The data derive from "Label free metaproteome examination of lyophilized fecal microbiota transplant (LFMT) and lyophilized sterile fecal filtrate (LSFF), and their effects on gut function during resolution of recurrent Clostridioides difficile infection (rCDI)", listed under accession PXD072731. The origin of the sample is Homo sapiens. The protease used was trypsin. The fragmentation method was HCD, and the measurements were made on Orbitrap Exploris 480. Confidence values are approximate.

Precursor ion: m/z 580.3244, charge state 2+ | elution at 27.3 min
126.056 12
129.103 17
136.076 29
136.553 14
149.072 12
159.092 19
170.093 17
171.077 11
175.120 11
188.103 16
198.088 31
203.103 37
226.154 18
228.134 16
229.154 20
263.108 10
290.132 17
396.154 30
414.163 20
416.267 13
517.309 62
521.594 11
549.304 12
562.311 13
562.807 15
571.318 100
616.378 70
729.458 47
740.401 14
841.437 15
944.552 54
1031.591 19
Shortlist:
  QSGGTLVTQLR | 99%
Modified residues: none; Molecular formula: C48H86N16O17; Monoisotopic mass: 1158.6357 Da; Intensity explained: 55%; Bond coverage: 7 of 10; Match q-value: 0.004; Protein: Cadherin-related family member 5 (CDHR5, Q9HBB8); Protein positions: 99-109; Observed mass: 1158.634 Da; Residues the ladder does not order: G3-T5, Q9-L10
Fragment annotation: 571.318 [precursor-H2O++], 616.378 [y5], 517.309 [y4], 944.552 [y9], 729.458 [y6], 198.088 [b2-H2O], 414.163 [b5-NH3], 1031.591 [y10], 188.103 [a2], 416.267 [y3], 175.120 [y1]